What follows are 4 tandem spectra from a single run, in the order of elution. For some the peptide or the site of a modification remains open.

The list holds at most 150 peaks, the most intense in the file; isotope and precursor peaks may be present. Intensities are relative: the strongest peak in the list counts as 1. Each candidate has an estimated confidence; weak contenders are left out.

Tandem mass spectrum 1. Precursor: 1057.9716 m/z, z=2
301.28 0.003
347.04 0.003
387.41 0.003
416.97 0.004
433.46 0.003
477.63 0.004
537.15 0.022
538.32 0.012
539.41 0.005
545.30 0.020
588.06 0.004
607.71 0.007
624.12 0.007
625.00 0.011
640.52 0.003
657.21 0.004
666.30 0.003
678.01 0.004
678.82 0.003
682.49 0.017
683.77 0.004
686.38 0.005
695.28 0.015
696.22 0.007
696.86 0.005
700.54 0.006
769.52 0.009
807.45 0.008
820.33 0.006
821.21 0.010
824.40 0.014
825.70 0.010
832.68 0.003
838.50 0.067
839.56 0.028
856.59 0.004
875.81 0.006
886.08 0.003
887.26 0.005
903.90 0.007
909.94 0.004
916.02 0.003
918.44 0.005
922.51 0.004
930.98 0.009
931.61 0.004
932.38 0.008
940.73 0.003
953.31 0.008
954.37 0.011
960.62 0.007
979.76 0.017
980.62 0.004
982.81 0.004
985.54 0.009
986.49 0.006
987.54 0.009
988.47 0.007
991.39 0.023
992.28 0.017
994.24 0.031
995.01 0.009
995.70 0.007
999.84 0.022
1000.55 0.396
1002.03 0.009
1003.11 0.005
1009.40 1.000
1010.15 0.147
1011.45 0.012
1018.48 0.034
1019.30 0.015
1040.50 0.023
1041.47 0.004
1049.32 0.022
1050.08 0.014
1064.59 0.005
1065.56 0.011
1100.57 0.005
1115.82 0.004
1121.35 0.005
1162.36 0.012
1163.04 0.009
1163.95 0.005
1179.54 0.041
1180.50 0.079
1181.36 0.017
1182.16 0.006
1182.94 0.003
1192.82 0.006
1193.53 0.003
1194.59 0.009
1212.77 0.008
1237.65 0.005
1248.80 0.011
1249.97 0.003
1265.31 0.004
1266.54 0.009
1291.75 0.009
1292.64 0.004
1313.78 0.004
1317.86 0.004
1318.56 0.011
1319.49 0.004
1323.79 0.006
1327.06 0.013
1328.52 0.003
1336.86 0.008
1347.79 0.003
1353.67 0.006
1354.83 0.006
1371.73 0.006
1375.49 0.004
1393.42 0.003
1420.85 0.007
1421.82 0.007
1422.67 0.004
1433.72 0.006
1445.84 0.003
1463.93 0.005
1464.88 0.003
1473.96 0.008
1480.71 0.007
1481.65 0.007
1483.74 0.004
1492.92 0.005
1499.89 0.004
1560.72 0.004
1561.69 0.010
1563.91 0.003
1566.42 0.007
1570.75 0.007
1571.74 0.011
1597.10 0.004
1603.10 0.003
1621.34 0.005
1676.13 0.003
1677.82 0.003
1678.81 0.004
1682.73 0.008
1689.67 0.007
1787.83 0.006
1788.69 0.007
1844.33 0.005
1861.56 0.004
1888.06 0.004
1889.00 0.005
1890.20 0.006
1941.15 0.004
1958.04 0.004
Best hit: [TMT6plex]-VSEHSS[Phospho]PEEEASPHQR
Probability: 85%
Other possibilities: [TMT6plex]-VSEHS[Phospho]SPEEEASPHQR (prob. 10%)
Modified residues: a TMT 6/10/11-plex tag on the N-terminus and phosphorylation on S6
Source protein: Protein phosphatase 1 regulatory subunit 1B (Ppp1r1b, Q60829)
Neutral mass: 2113.929 Da
Residues the ladder does not order: V1-S6, P7-S12, P13-R16
Marked peaks (top candidate): 537.15 y4, 1179.54 y10, 838.50 b6-H3PO4, 1480.71 b12-H3PO4, 1009.40 precursor-H3PO4++, 839.56 b6-H3PO4 isotope, 1481.65 b12-H3PO4 isotope

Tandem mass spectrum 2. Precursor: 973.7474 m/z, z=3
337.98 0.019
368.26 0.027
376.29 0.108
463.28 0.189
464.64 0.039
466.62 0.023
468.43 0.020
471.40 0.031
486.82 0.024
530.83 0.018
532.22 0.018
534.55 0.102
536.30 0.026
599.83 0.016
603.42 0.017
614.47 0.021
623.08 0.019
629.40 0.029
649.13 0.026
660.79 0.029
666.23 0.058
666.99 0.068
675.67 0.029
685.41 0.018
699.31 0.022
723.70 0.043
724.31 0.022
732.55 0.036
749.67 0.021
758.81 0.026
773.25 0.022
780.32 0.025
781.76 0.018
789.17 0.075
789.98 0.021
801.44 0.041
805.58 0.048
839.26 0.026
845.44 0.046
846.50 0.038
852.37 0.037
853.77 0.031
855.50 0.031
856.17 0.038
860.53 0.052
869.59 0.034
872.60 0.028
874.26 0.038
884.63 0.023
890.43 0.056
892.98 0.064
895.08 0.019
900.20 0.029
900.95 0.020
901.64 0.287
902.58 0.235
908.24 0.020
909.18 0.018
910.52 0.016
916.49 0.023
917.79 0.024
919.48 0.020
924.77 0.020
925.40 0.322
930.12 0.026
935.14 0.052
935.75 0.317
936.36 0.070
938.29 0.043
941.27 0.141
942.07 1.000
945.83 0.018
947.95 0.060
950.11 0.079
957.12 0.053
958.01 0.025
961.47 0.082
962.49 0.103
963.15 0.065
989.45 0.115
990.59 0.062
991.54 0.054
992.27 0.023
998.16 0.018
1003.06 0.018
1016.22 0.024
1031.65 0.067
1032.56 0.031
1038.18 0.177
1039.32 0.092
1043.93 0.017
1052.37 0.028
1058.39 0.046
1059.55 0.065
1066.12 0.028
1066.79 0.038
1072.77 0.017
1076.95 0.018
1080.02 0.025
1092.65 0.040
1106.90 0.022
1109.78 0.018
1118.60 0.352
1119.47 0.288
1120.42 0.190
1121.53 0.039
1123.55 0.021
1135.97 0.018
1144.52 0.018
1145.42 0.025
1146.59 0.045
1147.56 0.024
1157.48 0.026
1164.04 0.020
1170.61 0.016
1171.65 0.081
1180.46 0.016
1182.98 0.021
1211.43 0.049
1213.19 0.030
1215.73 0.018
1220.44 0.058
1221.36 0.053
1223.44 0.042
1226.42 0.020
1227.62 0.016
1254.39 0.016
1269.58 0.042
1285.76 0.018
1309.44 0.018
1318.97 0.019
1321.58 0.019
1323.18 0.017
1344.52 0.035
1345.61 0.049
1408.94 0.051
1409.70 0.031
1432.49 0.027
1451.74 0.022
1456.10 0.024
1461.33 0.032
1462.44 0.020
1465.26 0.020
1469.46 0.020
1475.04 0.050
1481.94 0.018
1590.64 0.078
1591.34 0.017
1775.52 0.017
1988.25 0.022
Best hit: [TMT6plex]-AETEEAEEPEEDGEDNAS[Phospho]GSASK[TMT6plex]
Probability: 55%
Other possibilities: [TMT6plex]-AETEEAEEPEEDGEDNASGS[Phospho]ASK[TMT6plex] (prob. 40%)
Source protein: Microtubule-associated protein 1B (Map1b, P14873)
Neutral mass: 2918.220 Da
Marked peaks (top candidate): 376.29 y1, 463.28 y2, 534.55 y3, 845.44 y6, 916.49 y7, 1145.42 y9, 901.64 y15++, 1066.12 y18++, 860.53 b6, 989.45 b7, 1118.60 b8, 1344.52 b10, 1038.18 b17++, 961.47 a7, 941.27 precursor-H3PO4+++, 990.59 b7 isotope, 1119.47 b8 isotope

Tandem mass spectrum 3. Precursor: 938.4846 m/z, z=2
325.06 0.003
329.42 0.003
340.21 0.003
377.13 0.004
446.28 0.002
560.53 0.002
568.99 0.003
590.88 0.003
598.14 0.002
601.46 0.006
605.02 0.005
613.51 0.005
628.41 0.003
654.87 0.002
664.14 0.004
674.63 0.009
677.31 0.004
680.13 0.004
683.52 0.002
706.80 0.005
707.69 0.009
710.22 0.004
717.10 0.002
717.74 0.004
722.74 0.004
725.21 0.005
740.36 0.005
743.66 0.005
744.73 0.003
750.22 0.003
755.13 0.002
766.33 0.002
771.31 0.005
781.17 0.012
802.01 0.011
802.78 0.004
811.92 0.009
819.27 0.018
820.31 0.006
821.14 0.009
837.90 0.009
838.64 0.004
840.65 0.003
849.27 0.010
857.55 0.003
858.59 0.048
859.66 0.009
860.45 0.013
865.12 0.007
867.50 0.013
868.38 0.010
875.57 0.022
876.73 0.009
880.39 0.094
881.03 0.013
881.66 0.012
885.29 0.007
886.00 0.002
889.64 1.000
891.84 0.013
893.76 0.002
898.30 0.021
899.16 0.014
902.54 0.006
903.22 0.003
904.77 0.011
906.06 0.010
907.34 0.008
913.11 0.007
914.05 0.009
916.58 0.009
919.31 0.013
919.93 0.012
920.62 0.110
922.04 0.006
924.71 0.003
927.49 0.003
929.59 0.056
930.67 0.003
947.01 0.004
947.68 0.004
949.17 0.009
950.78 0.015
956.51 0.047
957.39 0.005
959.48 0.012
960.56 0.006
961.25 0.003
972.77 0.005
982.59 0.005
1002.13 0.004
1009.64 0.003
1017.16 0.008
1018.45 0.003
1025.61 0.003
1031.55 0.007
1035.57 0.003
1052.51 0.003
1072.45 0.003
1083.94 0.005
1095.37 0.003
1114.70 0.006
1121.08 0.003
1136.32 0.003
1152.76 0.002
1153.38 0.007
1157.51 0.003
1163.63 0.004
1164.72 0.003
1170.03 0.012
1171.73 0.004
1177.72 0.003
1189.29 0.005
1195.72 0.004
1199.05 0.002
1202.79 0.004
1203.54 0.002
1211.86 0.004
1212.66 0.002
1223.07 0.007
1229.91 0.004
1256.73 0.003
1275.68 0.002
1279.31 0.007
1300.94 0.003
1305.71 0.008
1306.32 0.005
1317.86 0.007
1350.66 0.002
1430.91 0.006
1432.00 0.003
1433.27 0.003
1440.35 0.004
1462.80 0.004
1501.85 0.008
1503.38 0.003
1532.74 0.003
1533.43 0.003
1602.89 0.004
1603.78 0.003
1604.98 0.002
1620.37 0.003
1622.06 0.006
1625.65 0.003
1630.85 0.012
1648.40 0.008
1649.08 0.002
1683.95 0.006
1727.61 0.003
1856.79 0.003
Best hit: [TMT6plex]-SK[TMT6plex]S[Phospho]DTPYLAEAR
Probability: 50%
Other possibilities: [TMT6plex]-S[Phospho]K[TMT6plex]SDTPYLAEAR (prob. 40%)
Source protein: Phosphatase and actin regulator 1 (Phactr1, Q2M3X8)
Neutral mass: 1874.955 Da
Marked peaks (top candidate): 920.62 y8, 956.51 b4, 858.59 b4-H3PO4, 889.64 precursor-H3PO4++, 929.59 precursor-H2O++, 859.66 b4-H3PO4 isotope, 957.39 b4 isotope

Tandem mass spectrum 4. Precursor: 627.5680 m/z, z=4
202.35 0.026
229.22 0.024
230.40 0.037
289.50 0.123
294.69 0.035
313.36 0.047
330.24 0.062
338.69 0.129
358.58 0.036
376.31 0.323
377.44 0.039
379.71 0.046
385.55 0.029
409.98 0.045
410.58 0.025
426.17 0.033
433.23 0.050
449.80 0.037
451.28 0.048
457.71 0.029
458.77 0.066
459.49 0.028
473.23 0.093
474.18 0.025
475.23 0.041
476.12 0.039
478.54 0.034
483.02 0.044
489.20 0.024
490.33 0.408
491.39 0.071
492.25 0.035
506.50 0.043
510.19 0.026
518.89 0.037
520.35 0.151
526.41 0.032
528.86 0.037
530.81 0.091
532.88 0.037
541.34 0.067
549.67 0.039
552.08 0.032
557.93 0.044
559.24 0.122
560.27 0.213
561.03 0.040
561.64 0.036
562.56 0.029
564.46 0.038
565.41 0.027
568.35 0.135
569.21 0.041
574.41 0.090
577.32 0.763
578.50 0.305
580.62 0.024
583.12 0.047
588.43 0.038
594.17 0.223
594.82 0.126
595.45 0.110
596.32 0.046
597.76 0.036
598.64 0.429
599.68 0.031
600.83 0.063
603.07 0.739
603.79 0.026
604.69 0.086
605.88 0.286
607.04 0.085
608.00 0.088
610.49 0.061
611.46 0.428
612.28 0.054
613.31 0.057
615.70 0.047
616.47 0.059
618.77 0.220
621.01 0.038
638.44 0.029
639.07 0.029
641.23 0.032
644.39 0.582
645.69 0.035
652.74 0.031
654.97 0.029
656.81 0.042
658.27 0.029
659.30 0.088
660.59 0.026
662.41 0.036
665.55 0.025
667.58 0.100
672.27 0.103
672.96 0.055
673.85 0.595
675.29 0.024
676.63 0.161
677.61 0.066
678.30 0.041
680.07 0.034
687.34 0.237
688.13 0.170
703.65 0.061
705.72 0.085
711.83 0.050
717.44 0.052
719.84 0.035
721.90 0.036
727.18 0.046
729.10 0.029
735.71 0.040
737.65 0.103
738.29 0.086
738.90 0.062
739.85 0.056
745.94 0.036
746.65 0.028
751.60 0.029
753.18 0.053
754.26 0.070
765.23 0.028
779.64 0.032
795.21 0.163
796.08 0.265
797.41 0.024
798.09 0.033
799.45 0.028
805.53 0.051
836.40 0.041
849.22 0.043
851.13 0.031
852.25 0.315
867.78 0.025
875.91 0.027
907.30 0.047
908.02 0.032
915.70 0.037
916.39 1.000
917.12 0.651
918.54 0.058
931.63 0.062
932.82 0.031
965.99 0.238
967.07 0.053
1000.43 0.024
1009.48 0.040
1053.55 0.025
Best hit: [TMT6plex]-DDS[Phospho]PK[TMT6plex]EYTDLEVSNK[TMT6plex]
Probability: 95%
Modified residues: a TMT 6/10/11-plex tag on the N-terminus, phosphorylation on S3, a TMT 6/10/11-plex tag on K5 and a TMT 6/10/11-plex tag on K15
Source protein: Reticulon-4 (Rtn4, Q99P72)
Neutral mass: 2506.243 Da
Residues the ladder does not order: D1-P4, K5-E6
Marked peaks: 376.31 y1, 490.33 y2, 577.32 y3, 289.50 y3++, 676.63 y4, 338.69 y4++, 805.53 y5, 918.54 y6, 595.45 y11+++, 605.88 b6++, 687.34 b7++, 738.29 b8++, 795.21 b9++, 852.25 b10++, 916.39 b11++, 965.99 b12++, 473.23 y2-NH3, 560.27 y3-NH3, 603.07 precursor-H3PO4++++, 377.44 y1 isotope, 474.18 y2-NH3 isotope, 491.39 y2 isotope, 578.50 y3 isotope, 677.61 y4 isotope

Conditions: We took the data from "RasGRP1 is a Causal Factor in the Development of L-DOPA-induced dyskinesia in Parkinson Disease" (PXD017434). Sample from Mus musculus. Conditions of this sample: material: striatum; treatment: L-DOPA; extract: phosphopeptide enrichment (Fe-NTA). Digestion was done with trypsin. Mass spectrometer: Orbitrap Fusion. Fragmentation method: CID. Expect fragment mass errors of up to 0.5 m/z.